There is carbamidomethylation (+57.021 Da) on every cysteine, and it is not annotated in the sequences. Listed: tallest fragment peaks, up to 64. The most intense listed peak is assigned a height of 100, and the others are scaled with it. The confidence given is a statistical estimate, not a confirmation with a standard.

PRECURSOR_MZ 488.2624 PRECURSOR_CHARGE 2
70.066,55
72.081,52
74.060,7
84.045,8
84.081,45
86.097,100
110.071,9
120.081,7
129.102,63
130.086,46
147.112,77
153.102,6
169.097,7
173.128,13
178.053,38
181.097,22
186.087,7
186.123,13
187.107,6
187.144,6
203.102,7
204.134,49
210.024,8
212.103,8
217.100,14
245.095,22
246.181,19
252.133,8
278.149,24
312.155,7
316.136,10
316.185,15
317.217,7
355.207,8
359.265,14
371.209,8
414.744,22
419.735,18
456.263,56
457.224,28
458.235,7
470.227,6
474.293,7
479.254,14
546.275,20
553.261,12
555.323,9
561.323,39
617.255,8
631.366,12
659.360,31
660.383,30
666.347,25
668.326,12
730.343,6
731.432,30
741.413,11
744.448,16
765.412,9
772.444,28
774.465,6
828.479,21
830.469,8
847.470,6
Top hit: M(ox)PAVSDLVK [firm, 99%]
PTMs: oxidation on M1 | Molecular formula: C42H74N10O14S | Monoisotopic mass: 974.5107 Da | Mass error: -0.4 ppm | Matched intensity: 62% | Backbone bonds with an ion: 8 of 8 | Neutral mass: 974.510 Da | Stretches of unproven order: none
Peaks accounted for:
70.066 P immonium
72.081 V immonium
84.081 K-NH3 immonium
86.097 L/I immonium
129.102 y1-H2O
130.086 y1-NH3
147.112 y1
169.097 int. PA
181.097 b2-CH4SO
187.107 int. VS
217.100 a2
245.095 b2
246.181 y2
252.133 b3-CH4SO
316.136 b3
359.265 y3
414.744 y8 2+
456.263 p-CH4SO 2+
470.227 int. PAVSD
474.293 y4
479.254 p-H2O 2+
553.261 b6-CH4SO
561.323 y5
617.255 b6
666.347 b7-CH4SO
730.343 b7
731.432 y7
765.412 b8-CH4SO
828.479 y8

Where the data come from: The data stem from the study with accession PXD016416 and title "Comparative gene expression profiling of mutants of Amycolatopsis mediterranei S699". Sample source (organism): Amycolatopsis mediterranei S699. Conditions of this sample: material: cells. Protease used: trypsin. Instrument for these spectra: Q Exactive.